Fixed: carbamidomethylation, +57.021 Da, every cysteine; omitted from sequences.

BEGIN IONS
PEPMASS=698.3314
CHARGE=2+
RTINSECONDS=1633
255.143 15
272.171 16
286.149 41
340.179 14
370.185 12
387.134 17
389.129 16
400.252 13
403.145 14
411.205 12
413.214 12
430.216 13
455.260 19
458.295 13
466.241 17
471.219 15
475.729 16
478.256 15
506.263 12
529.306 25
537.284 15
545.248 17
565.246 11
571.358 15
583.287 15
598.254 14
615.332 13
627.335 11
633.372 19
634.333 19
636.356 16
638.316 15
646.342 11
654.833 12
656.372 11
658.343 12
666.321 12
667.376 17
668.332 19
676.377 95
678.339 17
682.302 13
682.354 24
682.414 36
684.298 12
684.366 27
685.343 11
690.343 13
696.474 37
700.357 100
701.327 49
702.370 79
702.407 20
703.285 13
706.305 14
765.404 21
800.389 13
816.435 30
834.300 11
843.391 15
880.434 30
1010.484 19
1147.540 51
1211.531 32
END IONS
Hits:
- AISDEGM[+15.9949]PIYQR, probability 0.55
Measured neutral mass: 1394.648 Da
Peak identities:
y2-NH3: 286.149
y3: 466.241
y5: 676.377
y7-CH4SO: 816.435
y7: 880.434
y10-CH4SO: 1147.540
y10: 1211.531

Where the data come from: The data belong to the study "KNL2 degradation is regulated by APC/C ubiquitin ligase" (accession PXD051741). The sample originates from Arabidopsis thaliana. Recorded for this sample: extract: IgG bead affinity purification, in-gel tryptic digest. The digestion used trypsin. Data were collected on maXis.